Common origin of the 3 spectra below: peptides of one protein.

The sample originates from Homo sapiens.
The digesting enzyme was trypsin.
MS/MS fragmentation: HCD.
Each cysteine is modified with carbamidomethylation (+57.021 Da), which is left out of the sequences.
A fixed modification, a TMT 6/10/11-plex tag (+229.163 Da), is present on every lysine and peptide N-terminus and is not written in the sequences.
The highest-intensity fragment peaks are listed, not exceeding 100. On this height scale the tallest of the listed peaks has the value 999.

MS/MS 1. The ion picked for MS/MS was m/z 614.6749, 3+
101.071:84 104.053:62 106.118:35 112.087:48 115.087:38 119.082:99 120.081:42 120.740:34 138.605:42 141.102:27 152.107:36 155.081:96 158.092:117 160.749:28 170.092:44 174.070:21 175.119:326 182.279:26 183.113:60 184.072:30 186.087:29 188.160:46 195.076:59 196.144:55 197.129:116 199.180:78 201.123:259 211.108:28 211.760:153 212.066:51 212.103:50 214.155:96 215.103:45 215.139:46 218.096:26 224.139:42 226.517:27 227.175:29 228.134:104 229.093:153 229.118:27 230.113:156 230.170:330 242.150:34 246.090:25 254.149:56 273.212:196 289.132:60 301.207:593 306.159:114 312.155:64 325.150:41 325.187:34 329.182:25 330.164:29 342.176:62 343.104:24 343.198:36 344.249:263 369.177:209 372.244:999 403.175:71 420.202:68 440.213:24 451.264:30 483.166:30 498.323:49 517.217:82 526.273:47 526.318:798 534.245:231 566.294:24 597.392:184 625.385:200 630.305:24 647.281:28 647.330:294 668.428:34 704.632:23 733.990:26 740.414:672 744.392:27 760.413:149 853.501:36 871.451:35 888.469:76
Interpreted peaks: {"y1 +R": 175.119, "y2 +M": 306.159, "y3 +N": 420.202, "y4 +N": 534.245, "y5 +L": 647.330, "y6 +L": 760.413, "y7 +Q": 888.469, "b1 +A": 301.207, "b2 +A": 372.244, "b4 +PG": 526.318, "b5 +V": 625.385, "b6 +D": 740.414, "b7 +L": 853.501, "y1-NH3": 158.092, "y2-NH3": 289.132, "y3-NH3": 403.175, "y4-NH3": 517.217, "y5-NH3": 630.305, "y7-NH3": 871.451, "a1": 273.212, "a2": 344.249, "a4": 498.323, "a5": 597.392, "int(PG)": 155.081, "int(LT-H2O)": 197.129, "int(LL-CO)": 199.180, "int(DL-CO)": 201.123, "int(TQ-H2O)": 212.103, "int(QL-CO)": 214.155, "int(VD)": 215.103, "int(LT)": 215.139, "int(NM-CO)": 218.096, "int(LL)": 227.175, "int(LN)": 228.134, "int(NN)": 229.093, "int(DL)": 229.118, "int(TQ)": 230.113, "int(QL)": 242.150, "int(NM)": 246.090, "int(PGV)": 254.149, "int(DLT-H2O)": 312.155, "int(APGV)": 325.187, "int(DLT)": 330.164, "int(LNN)": 342.176, "int(LTQ)": 343.198, "int(PGVD)": 369.177, "immonium Q": 101.071, "immonium M": 104.053, "immonium R-NH3": 112.087, "cleaved tag": 230.170}
Candidate sequences:
* AAPGVDLTQLLNNMR (high, 99%)

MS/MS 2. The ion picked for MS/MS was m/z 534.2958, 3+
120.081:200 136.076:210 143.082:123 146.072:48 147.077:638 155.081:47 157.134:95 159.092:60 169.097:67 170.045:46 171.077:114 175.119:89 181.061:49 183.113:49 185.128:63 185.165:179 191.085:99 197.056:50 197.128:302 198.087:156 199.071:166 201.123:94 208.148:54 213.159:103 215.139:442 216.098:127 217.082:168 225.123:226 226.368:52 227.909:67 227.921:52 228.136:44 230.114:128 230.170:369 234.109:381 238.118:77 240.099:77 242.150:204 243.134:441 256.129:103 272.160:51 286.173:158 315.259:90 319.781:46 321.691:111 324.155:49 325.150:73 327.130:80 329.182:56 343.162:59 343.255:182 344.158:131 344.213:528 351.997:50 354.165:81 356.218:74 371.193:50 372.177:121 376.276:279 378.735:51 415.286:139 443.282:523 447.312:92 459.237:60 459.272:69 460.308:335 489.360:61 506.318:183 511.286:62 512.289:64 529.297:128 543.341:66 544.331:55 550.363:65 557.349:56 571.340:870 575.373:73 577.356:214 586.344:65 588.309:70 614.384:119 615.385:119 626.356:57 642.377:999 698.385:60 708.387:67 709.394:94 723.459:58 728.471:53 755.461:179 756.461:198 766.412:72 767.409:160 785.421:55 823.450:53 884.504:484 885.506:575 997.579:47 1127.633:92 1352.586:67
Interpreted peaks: {"y1 +Q": 147.077, "y2 +S": 234.109, "b1 +N": 344.213, "b2 +V": 443.282, "b3 +Q": 571.340, "b4 +A": 642.377, "b5 +L": 755.461, "b6 +E": 884.504, "y2-H2O": 216.098, "y2-NH3": 217.082, "y3-H2O": 344.158, "a2": 415.286, "a3": 543.341, "a4": 614.384, "int(LQS)": 329.182, "int(EIE-H2O)": 354.165, "int(LEI)": 356.218, "int(ELQ)": 371.193, "int(EIE)": 372.177, "cleaved tag": 230.170}
Candidate sequences:
* NVQALEIELQSQ (high, 99%)

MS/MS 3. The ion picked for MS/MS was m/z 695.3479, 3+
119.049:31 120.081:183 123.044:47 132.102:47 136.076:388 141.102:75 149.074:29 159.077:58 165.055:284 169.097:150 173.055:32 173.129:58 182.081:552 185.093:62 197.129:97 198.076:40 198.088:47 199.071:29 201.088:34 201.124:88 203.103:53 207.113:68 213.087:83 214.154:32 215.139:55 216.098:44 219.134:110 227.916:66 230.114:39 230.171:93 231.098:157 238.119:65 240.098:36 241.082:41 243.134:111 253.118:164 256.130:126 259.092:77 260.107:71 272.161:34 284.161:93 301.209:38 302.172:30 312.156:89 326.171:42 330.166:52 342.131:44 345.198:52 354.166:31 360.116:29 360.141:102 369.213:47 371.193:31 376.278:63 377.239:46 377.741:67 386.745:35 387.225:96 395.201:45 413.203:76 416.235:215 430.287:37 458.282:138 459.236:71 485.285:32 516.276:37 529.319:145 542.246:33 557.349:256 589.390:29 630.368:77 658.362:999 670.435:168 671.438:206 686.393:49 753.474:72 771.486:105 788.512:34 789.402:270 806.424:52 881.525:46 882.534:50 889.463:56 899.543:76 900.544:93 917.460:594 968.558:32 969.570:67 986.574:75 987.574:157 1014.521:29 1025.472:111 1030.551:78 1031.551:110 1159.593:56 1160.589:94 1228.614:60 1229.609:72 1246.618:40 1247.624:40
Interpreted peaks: {"y1 +Y": 182.081, "y2 +A": 253.118, "b1 +A": 301.209, "b2 +D": 416.235, "b3 +L": 529.319, "b4 +E": 658.362, "b5 +M": 789.402, "b6 +Q": 917.460, "b7 +I": 1030.551, "b8 +E": 1159.593, "b9 +S": 1246.618, "b9-H2O": 1228.614, "a4": 630.368, "a6": 889.463, "int(SLT-H2O)": 284.161, "int(SLT)": 302.172, "int(IES-H2O)": 312.156, "int(IES)": 330.166, "int(TEE-H2O)": 342.131, "int(TEE)": 360.141, "int(QIE)": 371.193, "immonium Y": 136.076, "cleaved tag": 230.171, "b9-H2O isotope": 1229.609, "b9 isotope": 1247.624}
Candidate sequences:
* ADLEMQIESLTEELAY (high, 99%)

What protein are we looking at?
Keratin, type I cytoskeletal 10 (KRT10, P13645).

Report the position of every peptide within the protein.
ADLEMQIESLTEELAY (267-282), AAPGVDLTQLLNNMR (308-322), NVQALEIELQSQ (371-382).

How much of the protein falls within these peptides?
7% coverage, from 43 of 584 residues.